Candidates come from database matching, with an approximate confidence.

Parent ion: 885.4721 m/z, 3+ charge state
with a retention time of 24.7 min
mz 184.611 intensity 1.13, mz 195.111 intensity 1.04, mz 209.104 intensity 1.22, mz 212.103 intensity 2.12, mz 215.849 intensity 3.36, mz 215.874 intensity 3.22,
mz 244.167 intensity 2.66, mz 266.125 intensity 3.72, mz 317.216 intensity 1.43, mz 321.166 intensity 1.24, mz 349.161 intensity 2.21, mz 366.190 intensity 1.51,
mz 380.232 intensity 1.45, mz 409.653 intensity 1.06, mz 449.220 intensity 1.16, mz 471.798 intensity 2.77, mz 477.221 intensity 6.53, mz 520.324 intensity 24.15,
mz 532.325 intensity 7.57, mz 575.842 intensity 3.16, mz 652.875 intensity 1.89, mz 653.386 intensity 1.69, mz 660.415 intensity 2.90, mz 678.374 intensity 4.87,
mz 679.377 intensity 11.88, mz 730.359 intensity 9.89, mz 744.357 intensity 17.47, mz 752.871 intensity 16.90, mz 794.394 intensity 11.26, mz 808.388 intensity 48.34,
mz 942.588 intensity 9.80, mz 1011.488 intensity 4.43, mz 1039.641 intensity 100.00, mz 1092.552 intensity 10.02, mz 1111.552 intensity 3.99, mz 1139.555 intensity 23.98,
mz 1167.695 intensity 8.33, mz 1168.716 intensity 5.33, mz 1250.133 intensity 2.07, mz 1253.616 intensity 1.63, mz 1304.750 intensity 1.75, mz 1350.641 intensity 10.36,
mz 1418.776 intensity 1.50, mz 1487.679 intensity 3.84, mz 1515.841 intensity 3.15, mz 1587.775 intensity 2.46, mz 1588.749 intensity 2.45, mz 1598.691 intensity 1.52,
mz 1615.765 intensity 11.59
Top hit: RLGANQENQQPNHQPPGKKPFLR, probable, 90%
Modifications: none | Theoretical neutral mass: 2653.3949 Da | Precursor error: -0.2 ppm | Backbone bonds with an ion: 8 of 22 | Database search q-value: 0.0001 | From protein: Kinesin-like protein KIF20A (Kif20a, P97329) | Residues: 827-849 | Protein's organism: Mus musculus | Neutral mass: 2653.394 Da
Explained peaks: internal PP = 195.111; internal PN = 212.103; internal HQ = 266.125; internal PNH = 349.161; y8 2+ = 471.798; internal QPNH = 477.221; y9 2+ = 520.324; y4 = 532.325; y10-NH3 2+ = 575.842; y11 2+ = 652.875; y5 = 660.415; b13 2+ = 744.357; b14 2+ = 808.388; y8 = 942.588; b9 = 1011.488; y9 = 1039.641; a10 = 1111.552; b10 = 1139.555; y10 = 1167.695; y11 = 1304.750; b12 = 1350.641; y13 = 1515.841; a14 = 1587.775; b14 = 1615.765

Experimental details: The biological source of the sample is Mus musculus. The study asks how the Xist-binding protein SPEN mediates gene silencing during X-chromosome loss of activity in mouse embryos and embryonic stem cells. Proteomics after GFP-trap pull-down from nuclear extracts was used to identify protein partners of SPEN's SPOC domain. Recorded for this sample: material: nuclear extract; extract: GFP-trap immunoprecipitate. Digest: trypsin. MS instrument: Q Exactive HF-X | fragmentation: HCD.